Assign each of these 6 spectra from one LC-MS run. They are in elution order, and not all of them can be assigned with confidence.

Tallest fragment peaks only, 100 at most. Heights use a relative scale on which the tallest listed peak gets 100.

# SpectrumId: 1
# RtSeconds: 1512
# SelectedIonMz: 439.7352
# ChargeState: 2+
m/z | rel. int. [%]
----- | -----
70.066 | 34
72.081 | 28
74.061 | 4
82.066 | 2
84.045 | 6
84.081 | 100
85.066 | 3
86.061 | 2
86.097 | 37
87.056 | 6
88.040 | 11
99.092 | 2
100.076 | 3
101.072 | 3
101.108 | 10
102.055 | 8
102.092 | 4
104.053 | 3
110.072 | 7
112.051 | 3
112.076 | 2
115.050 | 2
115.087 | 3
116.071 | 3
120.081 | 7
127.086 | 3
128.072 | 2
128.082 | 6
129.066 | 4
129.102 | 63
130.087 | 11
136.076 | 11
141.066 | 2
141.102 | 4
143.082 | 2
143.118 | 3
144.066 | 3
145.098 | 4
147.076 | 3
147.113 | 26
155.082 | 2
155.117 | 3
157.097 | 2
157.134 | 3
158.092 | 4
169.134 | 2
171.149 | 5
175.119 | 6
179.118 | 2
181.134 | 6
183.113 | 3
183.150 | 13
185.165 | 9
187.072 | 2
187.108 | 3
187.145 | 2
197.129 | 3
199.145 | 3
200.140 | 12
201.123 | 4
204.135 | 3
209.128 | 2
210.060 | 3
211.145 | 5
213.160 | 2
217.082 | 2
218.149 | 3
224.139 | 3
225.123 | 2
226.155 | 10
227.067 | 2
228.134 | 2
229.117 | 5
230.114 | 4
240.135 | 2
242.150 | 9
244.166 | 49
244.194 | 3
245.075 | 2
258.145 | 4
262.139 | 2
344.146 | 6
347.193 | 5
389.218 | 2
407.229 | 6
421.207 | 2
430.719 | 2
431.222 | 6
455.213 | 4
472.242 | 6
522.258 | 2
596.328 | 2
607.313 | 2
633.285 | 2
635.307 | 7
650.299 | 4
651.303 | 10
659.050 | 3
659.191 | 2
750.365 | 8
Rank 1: none found
Precursor neutral mass: 877.456 Da

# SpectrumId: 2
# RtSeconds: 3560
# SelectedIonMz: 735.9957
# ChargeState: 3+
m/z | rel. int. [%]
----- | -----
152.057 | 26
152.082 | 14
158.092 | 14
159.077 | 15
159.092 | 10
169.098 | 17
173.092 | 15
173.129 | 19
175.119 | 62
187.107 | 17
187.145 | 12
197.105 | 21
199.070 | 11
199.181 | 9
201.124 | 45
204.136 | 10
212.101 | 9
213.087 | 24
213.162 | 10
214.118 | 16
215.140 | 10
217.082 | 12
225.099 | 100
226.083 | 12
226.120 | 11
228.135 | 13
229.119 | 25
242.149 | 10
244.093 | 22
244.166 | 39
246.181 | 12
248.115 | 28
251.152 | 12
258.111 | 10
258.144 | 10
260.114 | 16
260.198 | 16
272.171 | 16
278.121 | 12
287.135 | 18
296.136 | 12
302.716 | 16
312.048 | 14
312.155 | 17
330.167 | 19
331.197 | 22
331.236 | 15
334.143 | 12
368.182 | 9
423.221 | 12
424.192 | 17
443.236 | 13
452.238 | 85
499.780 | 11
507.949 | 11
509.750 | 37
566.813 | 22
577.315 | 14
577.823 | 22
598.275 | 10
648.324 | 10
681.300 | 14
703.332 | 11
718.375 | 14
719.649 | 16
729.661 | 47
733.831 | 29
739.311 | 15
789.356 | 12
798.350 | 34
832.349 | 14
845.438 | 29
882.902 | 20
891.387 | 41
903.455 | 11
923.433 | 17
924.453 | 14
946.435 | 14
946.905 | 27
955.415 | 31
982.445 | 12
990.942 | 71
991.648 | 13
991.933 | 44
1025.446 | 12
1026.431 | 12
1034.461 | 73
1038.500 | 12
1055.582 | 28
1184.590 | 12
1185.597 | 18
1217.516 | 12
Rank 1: HSAQWETMTDDERESVQR at M+1
Estimated probability: 0.99
Explained intensity: 48% | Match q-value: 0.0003 | Protein: C3H1-type domain-containing protein (mex-1, A0A8S4QD38) | Precursor neutral mass: 2204.965 Da (M+1 peak)
Annotated peaks: 158.09 = y1-NH3, 159.08 = internal SA, 159.09 = imm. W, 169.10 = internal SV-H2O, 175.12 = y1, 187.11 = internal SV, 197.11 = a2, 199.07 = internal TD-H2O, 217.08 = internal TD, 225.10 = b2, 228.14 = internal VQ, 278.12 = b3-H2O, 287.14 = internal SAQ, 296.14 = b3, 334.14 = internal TMT, 424.19 = b4, 443.24 = y7-H2O^2, 452.24 = y7^2, 509.75 = y8^2, 729.66 = precursor-H2O^3, 733.83 = y12^2, 739.31 = b6, 789.36 = y13-H2O^2, 798.35 = y13^2, 891.39 = y14^2, 903.46 = y7, 946.91 = y15-NH3^2, 955.42 = y15^2, 982.45 = y16-NH3^2, 990.94 = y16^2, 1025.45 = y17-H2O^2, 1034.46 = y17^2

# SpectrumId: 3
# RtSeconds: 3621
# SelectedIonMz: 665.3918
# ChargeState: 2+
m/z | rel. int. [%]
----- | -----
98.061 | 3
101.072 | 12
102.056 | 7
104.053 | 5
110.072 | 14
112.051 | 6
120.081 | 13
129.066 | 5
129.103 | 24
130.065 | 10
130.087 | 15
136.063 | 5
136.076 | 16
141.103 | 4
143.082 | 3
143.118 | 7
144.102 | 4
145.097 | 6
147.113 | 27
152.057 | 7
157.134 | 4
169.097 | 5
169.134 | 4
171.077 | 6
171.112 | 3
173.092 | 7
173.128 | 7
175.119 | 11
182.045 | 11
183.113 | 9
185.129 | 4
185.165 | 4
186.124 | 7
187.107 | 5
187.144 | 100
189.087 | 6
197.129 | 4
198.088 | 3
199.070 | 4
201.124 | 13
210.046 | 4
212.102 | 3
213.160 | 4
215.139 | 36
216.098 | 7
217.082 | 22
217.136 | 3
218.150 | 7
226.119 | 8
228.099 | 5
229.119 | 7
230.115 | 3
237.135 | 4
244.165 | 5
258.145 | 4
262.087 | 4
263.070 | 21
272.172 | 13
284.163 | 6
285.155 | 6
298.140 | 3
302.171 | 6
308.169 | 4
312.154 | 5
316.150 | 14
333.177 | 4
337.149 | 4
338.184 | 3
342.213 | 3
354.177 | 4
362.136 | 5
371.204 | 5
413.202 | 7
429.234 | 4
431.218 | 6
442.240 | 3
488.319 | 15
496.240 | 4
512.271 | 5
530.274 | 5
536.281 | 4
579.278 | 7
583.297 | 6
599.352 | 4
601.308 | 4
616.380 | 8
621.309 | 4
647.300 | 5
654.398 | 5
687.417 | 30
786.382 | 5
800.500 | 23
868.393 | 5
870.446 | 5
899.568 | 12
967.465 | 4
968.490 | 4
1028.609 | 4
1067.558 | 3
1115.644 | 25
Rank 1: TISEVIAQGK[+57.0215]VK
Estimated probability: 0.70
Precursor neutral mass: 1328.769 Da
Annotated peaks: 101.07 = imm. Q, 102.06 = imm. E, 129.10 = y1-H2O, 130.09 = y1-NH3, 147.11 = y1, 187.14 = a2, 197.13 = b2-H2O, 215.14 = b2, 284.16 = b3-H2O, 298.14 = internal SEV-H2O, 302.17 = b3, 316.15 = internal SEV, 342.21 = internal GK[+57.0215]V, 371.20 = internal QGK[+57.0215], 413.20 = b4-H2O, 429.23 = internal ISEV, 431.22 = b4, 442.24 = internal AQGK[+57.0215], 488.32 = y4, 512.27 = b5-H2O, 599.35 = y5-NH3, 616.38 = y5, 687.42 = y6, 800.50 = y7, 899.57 = y8, 1028.61 = y9, 1115.64 = y10

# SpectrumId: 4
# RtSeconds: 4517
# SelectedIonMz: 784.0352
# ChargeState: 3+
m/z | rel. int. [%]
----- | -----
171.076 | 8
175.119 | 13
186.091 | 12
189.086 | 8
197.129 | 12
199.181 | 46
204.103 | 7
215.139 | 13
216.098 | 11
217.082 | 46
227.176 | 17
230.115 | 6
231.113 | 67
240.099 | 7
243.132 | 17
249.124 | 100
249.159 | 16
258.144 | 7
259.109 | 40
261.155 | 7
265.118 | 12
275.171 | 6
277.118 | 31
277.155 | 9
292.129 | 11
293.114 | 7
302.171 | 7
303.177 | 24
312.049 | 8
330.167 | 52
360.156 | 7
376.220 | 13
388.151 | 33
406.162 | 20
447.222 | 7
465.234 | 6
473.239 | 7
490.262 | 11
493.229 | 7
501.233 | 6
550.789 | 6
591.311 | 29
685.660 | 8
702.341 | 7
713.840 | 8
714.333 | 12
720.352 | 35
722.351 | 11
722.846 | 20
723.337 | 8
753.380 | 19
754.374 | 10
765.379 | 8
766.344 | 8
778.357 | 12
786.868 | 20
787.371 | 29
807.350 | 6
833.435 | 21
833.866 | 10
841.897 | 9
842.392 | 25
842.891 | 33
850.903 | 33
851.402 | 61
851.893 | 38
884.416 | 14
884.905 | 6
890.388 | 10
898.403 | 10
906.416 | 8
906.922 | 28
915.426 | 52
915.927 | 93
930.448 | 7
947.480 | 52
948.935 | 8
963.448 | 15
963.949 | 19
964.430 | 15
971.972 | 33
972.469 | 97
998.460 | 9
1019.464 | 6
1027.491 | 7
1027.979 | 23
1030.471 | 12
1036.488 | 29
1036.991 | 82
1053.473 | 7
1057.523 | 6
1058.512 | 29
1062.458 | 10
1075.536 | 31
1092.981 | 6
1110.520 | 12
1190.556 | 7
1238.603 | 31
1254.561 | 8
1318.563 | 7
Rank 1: EFELEQENTESRREYFNK at M+2
Estimated probability: 0.90
Explained intensity: 49% | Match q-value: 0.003 | Protein: Vitellogenin-2 (vit-2, P05690) | Precursor neutral mass: 2349.084 Da (M+2 peak)
Annotated peaks: 249.12 = a2, 259.11 = b2-H2O, 261.16 = y2, 277.12 = b2, 388.15 = b3-H2O, 406.16 = b3, 501.23 = b4-H2O, 713.84 = y11-NH3^2, 722.35 = y11^2, 722.85 = y11^2 isotope, 778.36 = y12-NH3^2, 786.87 = y12^2, 787.37 = y12^2 isotope, 841.90 = y13-H2O^2, 842.39 = y13-NH3^2, 842.89 = y13-NH3^2 isotope, 850.90 = y13^2, 851.40 = y13^2 isotope, 906.42 = y14-H2O^2, 906.92 = y14-NH3^2, 915.43 = y14^2, 915.93 = y14^2 isotope, 963.45 = y15-NH3^2, 963.95 = y15-NH3^2 isotope, 971.97 = y15^2, 972.47 = y15^2 isotope, 1027.49 = y16-H2O^2, 1027.98 = y16-NH3^2, 1036.49 = y16^2, 1036.99 = y16^2 isotope, 1092.98 = b17-NH3^2

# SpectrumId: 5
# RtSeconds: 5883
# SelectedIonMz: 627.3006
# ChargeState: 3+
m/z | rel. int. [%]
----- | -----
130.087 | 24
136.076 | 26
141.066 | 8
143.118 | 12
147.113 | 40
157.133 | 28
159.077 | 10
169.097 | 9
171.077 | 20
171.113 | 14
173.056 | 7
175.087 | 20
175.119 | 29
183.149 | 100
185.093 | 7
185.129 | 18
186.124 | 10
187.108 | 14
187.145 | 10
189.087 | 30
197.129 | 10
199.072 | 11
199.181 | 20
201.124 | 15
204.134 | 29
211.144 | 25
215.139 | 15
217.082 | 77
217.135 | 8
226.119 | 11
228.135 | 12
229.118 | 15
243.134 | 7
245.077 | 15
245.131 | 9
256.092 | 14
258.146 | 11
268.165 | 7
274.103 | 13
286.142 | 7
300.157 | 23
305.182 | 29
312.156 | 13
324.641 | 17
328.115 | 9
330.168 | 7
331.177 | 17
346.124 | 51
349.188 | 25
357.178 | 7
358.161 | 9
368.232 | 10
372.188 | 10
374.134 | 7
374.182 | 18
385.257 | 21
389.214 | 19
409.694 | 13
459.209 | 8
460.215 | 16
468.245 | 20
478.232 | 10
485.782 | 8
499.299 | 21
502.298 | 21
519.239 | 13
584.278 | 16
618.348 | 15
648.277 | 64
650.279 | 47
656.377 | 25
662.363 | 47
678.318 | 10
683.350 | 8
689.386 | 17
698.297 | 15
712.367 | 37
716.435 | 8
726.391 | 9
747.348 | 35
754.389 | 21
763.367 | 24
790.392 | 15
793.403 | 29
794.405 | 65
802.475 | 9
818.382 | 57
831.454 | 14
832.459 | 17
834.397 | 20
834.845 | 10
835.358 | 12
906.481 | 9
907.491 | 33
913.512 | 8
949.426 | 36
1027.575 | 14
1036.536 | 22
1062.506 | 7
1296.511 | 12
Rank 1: RM[+15.9949]SQEVAIDALGDEW[+15.9949]K
Estimated probability: 0.90
Explained intensity: 29% | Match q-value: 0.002 | Protein: Small ribosomal subunit protein eS6 (rps-6, Q9NEN6) | Precursor neutral mass: 1878.880 Da
Annotated peaks: 130.09 = y1-NH3, 147.11 = y1, 286.14 = internal LGD, 300.16 = internal EVA, 324.64 = b5^2, 331.18 = y2-H2O, 349.19 = y2, 357.18 = internal QEV, 374.18 = b6^2, 409.69 = b7^2, 460.22 = y3-H2O, 478.23 = y3, 519.24 = b4, 584.28 = b5-CH4SO, 648.28 = b5, 650.28 = y5, 683.35 = b6-CH4SO, 747.35 = b6, 754.39 = b7-CH4SO, 763.37 = y6, 790.39 = a7, 818.38 = b7, 834.40 = y7, 949.43 = y8, 1062.51 = y9

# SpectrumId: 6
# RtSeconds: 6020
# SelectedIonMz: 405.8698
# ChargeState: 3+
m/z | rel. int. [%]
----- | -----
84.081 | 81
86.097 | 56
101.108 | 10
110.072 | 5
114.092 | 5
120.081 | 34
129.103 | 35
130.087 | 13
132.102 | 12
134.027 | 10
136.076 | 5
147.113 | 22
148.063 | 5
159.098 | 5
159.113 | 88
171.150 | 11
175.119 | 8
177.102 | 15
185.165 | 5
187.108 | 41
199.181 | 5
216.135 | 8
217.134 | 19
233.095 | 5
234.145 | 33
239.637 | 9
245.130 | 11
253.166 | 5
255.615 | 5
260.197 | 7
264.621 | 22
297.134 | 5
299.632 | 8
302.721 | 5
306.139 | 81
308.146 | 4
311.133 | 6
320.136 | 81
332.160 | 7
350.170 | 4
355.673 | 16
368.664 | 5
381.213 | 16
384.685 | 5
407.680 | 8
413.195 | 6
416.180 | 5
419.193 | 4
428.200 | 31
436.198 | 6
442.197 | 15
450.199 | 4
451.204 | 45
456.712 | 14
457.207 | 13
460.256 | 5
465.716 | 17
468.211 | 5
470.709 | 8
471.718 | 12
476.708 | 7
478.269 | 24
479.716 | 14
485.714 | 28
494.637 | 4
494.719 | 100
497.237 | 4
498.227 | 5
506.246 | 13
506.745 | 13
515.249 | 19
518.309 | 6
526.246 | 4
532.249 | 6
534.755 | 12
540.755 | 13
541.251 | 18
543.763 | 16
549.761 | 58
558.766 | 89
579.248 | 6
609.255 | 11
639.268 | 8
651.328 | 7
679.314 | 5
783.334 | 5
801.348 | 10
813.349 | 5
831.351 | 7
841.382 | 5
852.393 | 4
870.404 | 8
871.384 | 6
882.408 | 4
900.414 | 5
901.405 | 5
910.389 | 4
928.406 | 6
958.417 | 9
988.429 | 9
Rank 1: VSVVSEVPFSK, carrying a calcium ion in place of two protons (+37.947 Da) at an undetermined site
Estimated probability: 0.90
Protein: Large ribosomal subunit protein eL22 (rpl-22, P52819) | Precursor neutral mass: 1214.588 Da
Annotated peaks: 84.08 = imm. K-NH3, 101.11 = imm. K, 120.08 = imm. F, 129.10 = y1-H2O, 130.09 = y1-NH3, 147.11 = y1, 159.11 = a2, 187.11 = b2, 216.14 = y2-H2O, 234.15 = y2, 239.64 = y4^2, 332.16 = internal PFS, 381.21 = y3, 416.18 = y7^2, 456.71 = y8-H2O^2, 457.21 = y8-NH3^2, 460.26 = y4-H2O, 465.72 = y8^2, 478.27 = y4, 506.25 = y9-H2O^2, 506.75 = y9-H2O^2 isotope, 515.25 = y9^2, 549.76 = y10-H2O^2, 558.77 = y10^2, 639.27 = b6, 813.35 = y7-H2O, 831.35 = y7

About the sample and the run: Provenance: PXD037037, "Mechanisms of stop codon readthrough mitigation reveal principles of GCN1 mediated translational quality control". Organisms in this study: Caenorhabditis elegans and Homo sapiens. Proteins were proteolysed with trypsin. Fragment spectra were generated by HCD and measured on Q Exactive HF.